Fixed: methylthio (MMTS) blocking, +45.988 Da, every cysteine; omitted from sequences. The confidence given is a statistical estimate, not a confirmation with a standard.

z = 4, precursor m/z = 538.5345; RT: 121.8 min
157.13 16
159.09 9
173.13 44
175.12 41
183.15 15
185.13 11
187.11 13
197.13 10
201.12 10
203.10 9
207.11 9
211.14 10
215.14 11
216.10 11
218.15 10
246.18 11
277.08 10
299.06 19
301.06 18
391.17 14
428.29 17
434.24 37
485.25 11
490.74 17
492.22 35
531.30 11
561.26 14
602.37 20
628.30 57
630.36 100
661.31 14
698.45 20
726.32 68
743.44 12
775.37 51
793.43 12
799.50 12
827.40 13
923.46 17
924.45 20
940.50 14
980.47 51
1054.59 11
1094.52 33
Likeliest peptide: KTGFPVIAGSVNGPGHFYFR (high)
Monoisotopic mass: 2150.1061 Da
Precursor error: +1.3 ppm
Bonds covered: 9 of 19
Protein match: Copper-transporting ATPase (CCC2, P38995)
Peaks accounted for: 175.12 -> y1, 216.10 -> internal-AGS, 434.24 -> b4, 485.25 -> y3, 490.74 -> y8++, 531.30 -> b5, 602.37 -> a6, 630.36 -> b6, 743.44 -> b7, 923.46 -> y7, 924.45 -> y17-NH3++, 980.47 -> y8, 1094.52 -> y9

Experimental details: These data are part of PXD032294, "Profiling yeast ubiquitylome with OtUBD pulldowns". Sample organism: Saccharomyces cerevisiae. Sample conditions: material: whole cell lysate, affinity pulldown eluate; medium: YPD; time: mid-exponential phase. Digestion protease: trypsin. The instrument in this experiment was Q Exactive.